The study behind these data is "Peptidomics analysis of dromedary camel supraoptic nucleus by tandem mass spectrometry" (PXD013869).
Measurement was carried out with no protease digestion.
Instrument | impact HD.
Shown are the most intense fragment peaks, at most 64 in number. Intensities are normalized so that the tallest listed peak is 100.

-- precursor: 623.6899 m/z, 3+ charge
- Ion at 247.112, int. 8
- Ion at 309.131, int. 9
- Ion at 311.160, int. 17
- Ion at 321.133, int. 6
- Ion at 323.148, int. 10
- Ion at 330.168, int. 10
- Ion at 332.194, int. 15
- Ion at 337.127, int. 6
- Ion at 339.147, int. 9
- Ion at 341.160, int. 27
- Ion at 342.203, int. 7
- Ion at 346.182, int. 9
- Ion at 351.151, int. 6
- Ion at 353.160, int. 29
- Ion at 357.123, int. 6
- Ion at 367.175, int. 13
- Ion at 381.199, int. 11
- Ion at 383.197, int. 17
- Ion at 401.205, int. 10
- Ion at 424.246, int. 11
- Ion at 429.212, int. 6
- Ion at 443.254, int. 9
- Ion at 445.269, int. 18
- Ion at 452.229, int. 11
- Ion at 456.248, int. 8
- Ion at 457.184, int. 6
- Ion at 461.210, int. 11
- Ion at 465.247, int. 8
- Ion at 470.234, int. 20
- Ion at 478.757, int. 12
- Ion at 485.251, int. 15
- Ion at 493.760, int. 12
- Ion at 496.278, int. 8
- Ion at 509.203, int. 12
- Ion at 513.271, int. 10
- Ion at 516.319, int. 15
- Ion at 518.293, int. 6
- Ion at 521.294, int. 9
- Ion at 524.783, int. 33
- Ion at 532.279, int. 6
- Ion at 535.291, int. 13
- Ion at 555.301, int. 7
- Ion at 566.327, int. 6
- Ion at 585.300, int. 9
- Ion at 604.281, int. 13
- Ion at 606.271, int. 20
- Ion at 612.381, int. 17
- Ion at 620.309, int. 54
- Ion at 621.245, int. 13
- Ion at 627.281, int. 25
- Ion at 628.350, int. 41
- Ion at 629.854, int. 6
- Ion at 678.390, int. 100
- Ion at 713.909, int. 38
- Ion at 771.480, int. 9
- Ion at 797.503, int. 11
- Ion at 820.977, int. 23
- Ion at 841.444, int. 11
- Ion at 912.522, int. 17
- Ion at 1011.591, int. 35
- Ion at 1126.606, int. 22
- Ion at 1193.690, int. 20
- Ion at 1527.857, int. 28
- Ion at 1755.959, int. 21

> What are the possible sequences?
IDLTAPETEKAALAIQGK
Confidence in the match: almost certain, 99%

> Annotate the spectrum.
330.168 → internal-DLT
332.194 → y3
342.203 → b3
401.205 → internal-DLTA
443.254 → b4
445.269 → y4
496.278 → b5-H2O
516.319 → y5
585.300 → b11++
612.381 → y6-NH3
629.854 → y12++
678.390 → y13++
713.909 → y14++
771.480 → y8
820.977 → y16++
841.444 → b8
1011.591 → y10-NH3
1527.857 → y15
1755.959 → y17

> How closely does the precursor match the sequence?
A theoretical m/z of 623.6824 puts the error at +12.0 ppm.

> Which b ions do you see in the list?
b3, b4, b8 and b11.

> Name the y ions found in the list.
y3, y4, y5, y8, y12, y13, y14, y15, y16 and y17.